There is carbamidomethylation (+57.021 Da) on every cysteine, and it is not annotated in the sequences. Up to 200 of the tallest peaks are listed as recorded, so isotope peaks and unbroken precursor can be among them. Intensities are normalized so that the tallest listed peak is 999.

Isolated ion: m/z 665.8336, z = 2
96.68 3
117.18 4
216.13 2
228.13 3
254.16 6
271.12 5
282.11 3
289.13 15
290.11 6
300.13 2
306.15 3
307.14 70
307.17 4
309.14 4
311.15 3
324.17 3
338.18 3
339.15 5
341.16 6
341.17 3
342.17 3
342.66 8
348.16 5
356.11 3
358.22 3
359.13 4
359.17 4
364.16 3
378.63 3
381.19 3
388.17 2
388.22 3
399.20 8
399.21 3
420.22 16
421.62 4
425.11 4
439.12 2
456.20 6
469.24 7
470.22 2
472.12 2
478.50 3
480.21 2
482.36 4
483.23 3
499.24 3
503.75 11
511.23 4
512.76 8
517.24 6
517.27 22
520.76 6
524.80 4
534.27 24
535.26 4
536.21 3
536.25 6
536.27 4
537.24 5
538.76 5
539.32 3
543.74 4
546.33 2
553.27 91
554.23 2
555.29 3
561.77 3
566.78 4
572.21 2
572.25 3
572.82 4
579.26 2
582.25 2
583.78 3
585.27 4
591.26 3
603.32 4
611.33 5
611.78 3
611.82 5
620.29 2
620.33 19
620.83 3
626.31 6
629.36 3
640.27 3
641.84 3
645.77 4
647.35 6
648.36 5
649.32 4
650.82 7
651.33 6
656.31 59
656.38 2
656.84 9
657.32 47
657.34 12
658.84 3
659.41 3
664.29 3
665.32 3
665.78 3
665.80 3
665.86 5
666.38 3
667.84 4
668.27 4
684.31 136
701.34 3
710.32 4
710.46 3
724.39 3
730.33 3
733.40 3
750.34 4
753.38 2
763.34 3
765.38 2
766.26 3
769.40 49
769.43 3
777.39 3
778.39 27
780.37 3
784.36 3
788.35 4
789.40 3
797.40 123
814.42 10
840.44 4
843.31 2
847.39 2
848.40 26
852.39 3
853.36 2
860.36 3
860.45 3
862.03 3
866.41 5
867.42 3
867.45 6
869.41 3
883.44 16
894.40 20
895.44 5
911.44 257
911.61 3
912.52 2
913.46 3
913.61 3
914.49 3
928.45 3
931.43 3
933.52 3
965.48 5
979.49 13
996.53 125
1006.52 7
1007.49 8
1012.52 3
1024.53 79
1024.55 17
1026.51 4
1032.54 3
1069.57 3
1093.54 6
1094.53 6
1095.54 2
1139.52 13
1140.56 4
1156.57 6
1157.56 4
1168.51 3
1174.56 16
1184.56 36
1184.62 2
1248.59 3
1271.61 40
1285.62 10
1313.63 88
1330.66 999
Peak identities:
- 307.14: y2 +CK
- 420.22: y3 +I
- 534.27: y4 +N
- 647.35: y5 +I
- 778.39: y6 +M
- 1174.56: y10
- 254.16: b2 +RP
- 553.27: b5 +SPD
- 684.31: b6 +M
- 342.66: b6++
- 797.40: b7 +I
- 399.20: b7++
- 911.44: b8 +N
- 1024.53: b9 +I
- 512.76: b9++
- 1184.56: b10 +C
- 290.11: y2-NH3
- 517.24: y4-NH3
- 381.19: y6-NH3++
- 324.17: b3-NH3
- 535.26: b5-H2O
- 536.25: b5-NH3
- 780.37: b7-NH3
- 894.40: b8-NH3
- 1006.52: b9-H2O
- 1007.49: b9-NH3
- 583.78: b10-H2O++
- 656.31: a6
- 769.40: a7
- 883.44: a8
- 996.53: a9
- 1330.66: parent
- 359.17: internal MIN
- 648.36: y5 isotope
- 657.32: a6 isotope
Possible identities:
  RPSPDMINICK: 0.99
Mods: only the fixed ones
Chemical formula: C55H95N17O17S2
Precursor mass error: -0.5 ppm
Explained intensity: 75%
Bonds covered: 8 of 10
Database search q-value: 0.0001
Observed mass: 1329.653 Da

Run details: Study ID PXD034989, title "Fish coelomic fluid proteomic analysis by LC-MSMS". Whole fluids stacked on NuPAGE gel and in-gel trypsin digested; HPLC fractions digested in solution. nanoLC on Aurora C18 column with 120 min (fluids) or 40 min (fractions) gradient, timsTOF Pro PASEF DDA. The protein sample was treated with trypsin for digestion. The experiment used timsTOF Pro as its mass spectrometer.